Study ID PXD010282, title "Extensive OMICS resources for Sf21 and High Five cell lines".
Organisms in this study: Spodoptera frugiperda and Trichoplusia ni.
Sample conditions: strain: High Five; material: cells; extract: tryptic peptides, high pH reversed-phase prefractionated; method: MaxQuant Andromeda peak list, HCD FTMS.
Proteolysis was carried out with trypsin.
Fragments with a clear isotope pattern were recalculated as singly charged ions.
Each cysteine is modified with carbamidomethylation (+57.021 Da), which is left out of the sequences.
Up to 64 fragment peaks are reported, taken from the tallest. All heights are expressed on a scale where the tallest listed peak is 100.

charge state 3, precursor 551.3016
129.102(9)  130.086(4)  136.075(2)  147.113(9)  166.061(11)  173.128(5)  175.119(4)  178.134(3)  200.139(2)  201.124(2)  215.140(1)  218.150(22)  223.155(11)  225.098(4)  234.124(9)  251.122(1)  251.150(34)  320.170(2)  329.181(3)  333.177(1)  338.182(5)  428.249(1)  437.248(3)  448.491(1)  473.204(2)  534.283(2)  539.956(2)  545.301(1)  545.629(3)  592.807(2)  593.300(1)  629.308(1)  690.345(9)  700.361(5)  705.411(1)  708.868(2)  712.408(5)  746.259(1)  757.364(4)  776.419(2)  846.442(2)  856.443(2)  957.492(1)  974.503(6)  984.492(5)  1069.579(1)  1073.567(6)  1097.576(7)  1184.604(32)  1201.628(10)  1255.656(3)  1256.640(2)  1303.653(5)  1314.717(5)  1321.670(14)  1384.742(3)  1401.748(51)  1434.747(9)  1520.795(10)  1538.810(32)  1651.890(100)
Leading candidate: LHSLQVQRPPYDAK, 99%
Modified residues: none | Elemental formula: C74H118N22O21 | Monoisotopic mass: 1650.8842 Da | Precursor mass error: -0.7 ppm | Intensity explained: 79% | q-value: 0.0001 | Observed mass: 1650.883 Da | Residues whose order the peaks leave open: P9-Y11
Peak assignments: y(1)-H2O (129.102); y(1)-NH3 (130.086); imm Y (136.075); y(1) (147.113); y(2)-H2O (200.139); y(2)-NH3 (201.124); y(2) (218.150); a(2) (223.155); HS internal (225.098); b(2) (251.150); b(3)-H2O (320.170); SLQ internal (329.181); y(3) (333.177); b(3) (338.182); SLQV internal (428.249); PPYD internal (473.204); parent-H2O+++ (545.301); parent-NH3+++ (545.629); y(10)-NH3++ (592.807); y(6) (690.345); b(12)-H2O++ (708.868); y(7) (846.442); y(8) (974.503); y(9) (1073.567); y(10)-NH3 (1184.604); y(10) (1201.628); y(11) (1314.717); y(12) (1401.748); b(12) (1434.747); y(13)-H2O (1520.795); y(13) (1538.810); parent (1651.890)